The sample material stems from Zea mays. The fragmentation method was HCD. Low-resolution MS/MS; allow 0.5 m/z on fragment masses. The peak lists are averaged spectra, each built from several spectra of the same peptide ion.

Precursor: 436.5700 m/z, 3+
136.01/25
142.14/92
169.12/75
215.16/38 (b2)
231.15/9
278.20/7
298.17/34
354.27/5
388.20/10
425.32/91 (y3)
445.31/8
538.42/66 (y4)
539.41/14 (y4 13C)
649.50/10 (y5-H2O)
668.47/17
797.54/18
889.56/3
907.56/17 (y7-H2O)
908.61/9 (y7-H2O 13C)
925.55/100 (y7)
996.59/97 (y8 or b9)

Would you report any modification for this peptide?
No reportable modification.

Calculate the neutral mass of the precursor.
By the relation M = (m/z − 1.00728) × 3, M is 1306.688 Da.

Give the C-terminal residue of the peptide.
Residue: arginine (R).

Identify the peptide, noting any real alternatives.
LTPAEEELLHR - firm

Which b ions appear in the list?
b2.